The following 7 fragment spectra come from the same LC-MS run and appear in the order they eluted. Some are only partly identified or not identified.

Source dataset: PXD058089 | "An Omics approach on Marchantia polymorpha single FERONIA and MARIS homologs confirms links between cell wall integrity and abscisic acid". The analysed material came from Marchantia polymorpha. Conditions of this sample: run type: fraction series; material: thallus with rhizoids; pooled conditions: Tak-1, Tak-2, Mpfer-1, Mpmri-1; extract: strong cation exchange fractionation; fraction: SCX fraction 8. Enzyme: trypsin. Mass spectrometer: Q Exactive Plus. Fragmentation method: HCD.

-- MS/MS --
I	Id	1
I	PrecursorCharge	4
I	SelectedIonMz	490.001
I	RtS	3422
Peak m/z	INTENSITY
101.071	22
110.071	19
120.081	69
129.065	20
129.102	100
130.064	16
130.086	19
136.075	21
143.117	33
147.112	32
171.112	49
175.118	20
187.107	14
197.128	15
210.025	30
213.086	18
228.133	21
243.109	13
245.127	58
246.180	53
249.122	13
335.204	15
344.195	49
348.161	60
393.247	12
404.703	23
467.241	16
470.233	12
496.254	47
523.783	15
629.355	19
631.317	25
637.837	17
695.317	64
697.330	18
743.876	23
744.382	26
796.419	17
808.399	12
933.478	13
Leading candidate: AGVQNPDEVLHVGDSYKK via the M+1 peak
Estimated confidence: 0.90
Ions assigned:
- 101.071: a2
- 110.071: H immonium
- 129.065: b2
- 129.102: y1-H2O
- 130.086: y1-NH3
- 136.075: Y immonium
- 147.112: y1
- 228.133: b3
- 467.241: y8^2
- 470.233: b5
- 496.254: y13^3
- 523.783: y9^2
- 637.837: y11^2
- 743.876: y13^2
- 744.382: y13^2 13C
- 796.419: y7
- 933.478: y8

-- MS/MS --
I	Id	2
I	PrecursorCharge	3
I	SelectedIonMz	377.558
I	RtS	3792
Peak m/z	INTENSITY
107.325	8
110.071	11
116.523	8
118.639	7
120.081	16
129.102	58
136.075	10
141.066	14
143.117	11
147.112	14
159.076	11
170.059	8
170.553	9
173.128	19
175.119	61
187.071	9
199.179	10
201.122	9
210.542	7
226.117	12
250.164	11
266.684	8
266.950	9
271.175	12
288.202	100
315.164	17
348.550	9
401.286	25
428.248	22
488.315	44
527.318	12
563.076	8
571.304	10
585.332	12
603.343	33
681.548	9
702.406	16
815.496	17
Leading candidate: ADKLVDSILR via the M+1 peak
Estimated confidence: 0.99
Ions assigned:
- 159.076: a2
- 173.128: internal-SI-CO
- 175.119: y1
- 187.071: b2
- 201.122: internal-SI
- 271.175: y2-NH3
- 288.202: y2
- 315.164: b3
- 401.286: y3
- 428.248: b4
- 488.315: y4
- 527.318: b5
- 585.332: y5-H2O
- 603.343: y5
- 702.406: y6
- 815.496: y7

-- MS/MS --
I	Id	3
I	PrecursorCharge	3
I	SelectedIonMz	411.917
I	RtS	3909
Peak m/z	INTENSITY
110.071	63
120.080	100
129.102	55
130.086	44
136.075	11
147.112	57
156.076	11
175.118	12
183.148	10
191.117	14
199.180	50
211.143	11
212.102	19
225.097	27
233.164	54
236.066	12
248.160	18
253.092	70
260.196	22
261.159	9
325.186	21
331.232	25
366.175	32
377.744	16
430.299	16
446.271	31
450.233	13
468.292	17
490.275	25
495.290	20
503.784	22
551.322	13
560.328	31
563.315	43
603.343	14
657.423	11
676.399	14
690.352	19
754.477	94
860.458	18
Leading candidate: LLDHPNIVALK via the M+1 peak
Estimated confidence: 0.99
Ions assigned:
- 110.071: H immonium
- 129.102: y1-H2O
- 130.086: y1-NH3
- 147.112: y1
- 199.180: a2
- 212.102: internal-PN
- 225.097: internal-DH-CO
- 253.092: internal-DH
- 260.196: y2
- 325.186: internal-PNI
- 331.232: y3
- 366.175: internal-LDH
- 377.744: y7^2
- 430.299: y4
- 446.271: y8^2
- 495.290: internal-PNIVA
- 503.784: y9^2
- 551.322: y10-H2O^2
- 560.328: y10^2
- 657.423: y6
- 690.352: b6
- 754.477: y7

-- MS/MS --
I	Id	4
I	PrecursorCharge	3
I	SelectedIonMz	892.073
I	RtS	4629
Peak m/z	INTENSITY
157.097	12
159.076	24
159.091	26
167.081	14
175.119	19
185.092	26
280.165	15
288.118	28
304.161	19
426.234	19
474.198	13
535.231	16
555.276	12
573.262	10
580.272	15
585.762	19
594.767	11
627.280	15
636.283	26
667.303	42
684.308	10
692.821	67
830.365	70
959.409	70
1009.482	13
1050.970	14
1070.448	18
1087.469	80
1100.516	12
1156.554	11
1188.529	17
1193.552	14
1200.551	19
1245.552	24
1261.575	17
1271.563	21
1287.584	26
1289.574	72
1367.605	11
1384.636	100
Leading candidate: TGEWVDRENTTPSLQEYSFEER via the M+1 peak
Estimated confidence: 0.99
Ions assigned:
- 157.097: internal-PS-CO
- 159.076: b2
- 159.091: W immonium
- 167.081: internal-PS-H2O
- 175.119: y1
- 185.092: internal-PS
- 288.118: b3
- 304.161: y2
- 426.234: internal-PSLQ
- 474.198: b4
- 555.276: internal-PSLQE
- 573.262: b5
- 580.272: y4
- 585.762: b10-H2O^2
- 594.767: b10^2
- 636.283: b11-H2O^2
- 667.303: y5
- 684.308: y11-NH3^2
- 692.821: y11^2
- 830.365: y6
- 959.409: y7
- 1050.970: y17^2
- 1070.448: b9-NH3
- 1087.469: b9
- 1100.516: y18^2
- 1188.529: b10
- 1193.552: y19^2
- 1200.551: y9
- 1261.575: a11
- 1271.563: b11-H2O
- 1287.584: y10
- 1289.574: b11
- 1367.605: y11-NH3
- 1384.636: y11

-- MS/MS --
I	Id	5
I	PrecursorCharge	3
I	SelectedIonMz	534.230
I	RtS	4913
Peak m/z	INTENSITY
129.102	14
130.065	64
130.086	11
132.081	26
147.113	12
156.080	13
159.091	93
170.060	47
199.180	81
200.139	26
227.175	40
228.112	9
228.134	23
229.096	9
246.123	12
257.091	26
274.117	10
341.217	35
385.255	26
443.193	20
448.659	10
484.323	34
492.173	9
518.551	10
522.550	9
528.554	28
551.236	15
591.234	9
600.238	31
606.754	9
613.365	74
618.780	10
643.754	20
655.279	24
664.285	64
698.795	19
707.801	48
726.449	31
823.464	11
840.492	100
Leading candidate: WSPELSAAC(+57.02)EVWK, carrying a calcium ion in place of two protons (+37.947 Da) at an undetermined site
Estimated confidence: 0.40
Competing matches: something else - 0.60
Ions assigned:
- 129.102: y1-H2O
- 130.086: y1-NH3
- 147.113: y1
- 159.091: W immonium
- 246.123: a2
- 274.117: b2
- 443.193: y11^3
- 528.554: prec-NH3^3
- 551.236: y9^2
- 606.754: y10-H2O^2
- 655.279: y11-H2O^2
- 664.285: y11^2
- 698.795: y12-H2O^2
- 707.801: y12^2

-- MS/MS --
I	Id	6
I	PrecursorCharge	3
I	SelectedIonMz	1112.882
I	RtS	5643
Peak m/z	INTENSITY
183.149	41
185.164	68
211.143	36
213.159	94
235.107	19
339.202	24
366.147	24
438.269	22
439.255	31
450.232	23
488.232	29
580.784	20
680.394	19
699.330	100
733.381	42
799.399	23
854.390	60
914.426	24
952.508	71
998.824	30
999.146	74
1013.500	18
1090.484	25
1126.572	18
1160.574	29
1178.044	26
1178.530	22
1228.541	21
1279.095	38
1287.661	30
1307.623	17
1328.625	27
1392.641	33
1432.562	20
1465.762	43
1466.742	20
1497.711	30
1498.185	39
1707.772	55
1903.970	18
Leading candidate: VLEPLGAVTTGSQFLDPDGMFPNHIPNPEDK via the M+1 peak
Estimated confidence: 0.90
Ions assigned:
- 183.149: internal-PL-CO
- 185.164: a2
- 211.143: internal-PL
- 213.159: b2
- 339.202: internal-PLGA
- 438.269: internal-PLGAV
- 439.255: b4
- 488.232: y4
- 580.784: y10^2
- 680.394: b7
- 699.330: y6
- 854.390: y15^2
- 1160.574: y10
- 1178.044: y21^2
- 1228.541: y22^2
- 1279.095: y23^2
- 1307.623: y11
- 1328.625: y24^2
- 1392.641: y26^2
- 1497.711: y28^2
- 1707.772: y15

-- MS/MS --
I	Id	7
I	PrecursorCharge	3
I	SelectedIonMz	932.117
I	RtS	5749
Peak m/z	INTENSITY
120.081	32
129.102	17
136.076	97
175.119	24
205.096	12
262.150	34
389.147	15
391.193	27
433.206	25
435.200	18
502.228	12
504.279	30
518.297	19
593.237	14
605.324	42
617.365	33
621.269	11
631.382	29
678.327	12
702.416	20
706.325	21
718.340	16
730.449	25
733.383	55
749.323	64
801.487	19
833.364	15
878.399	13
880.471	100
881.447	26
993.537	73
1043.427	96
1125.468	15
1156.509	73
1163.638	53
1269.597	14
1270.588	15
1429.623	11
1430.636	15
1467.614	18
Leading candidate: KDPDYVDYELDGGYGLLFQTIESR via the M+1 peak
Estimated confidence: 0.99
Ions assigned:
- 120.081: F immonium
- 136.076: Y immonium
- 175.119: y1
- 262.150: y2
- 391.193: y3
- 504.279: y4
- 605.324: y5
- 718.340: b6
- 733.383: y6
- 833.364: b7
- 993.537: y8
- 1125.468: b9
- 1163.638: y10
- 1467.614: b13